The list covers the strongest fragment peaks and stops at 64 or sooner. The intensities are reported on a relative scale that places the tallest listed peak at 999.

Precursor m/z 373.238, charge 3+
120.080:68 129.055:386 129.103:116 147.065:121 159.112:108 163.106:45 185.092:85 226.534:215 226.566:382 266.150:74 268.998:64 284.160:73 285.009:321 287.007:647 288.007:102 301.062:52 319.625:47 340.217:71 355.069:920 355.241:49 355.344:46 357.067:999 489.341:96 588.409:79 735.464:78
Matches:
- VPSVFVTLKK [fairly confident, 90%]
Mods: none; Elemental formula: C54H92N12O13; Intensity explained: 12%; Bond coverage: 5 of 9; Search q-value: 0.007; Source protein: Serine protease, subtilisin family (SAMN02745226_01890, A0A1M7TDR3); Organism: Fervidobacterium gondwanense
Peak annotations: y4 489.341, y5 588.409, y6 735.464, y9+++ 340.217, b3 284.160, y1-H2O 129.103, b3-H2O 266.150, imm. F 120.080

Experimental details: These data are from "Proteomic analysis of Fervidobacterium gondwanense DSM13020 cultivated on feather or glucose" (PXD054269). Taxon: Fervidobacterium gondwanense DSM 13020. Experimental condition: strain: DSM 13020; genome: CP126501. Digestion was done with trypsin. The instrument used was Orbitrap Exploris 480.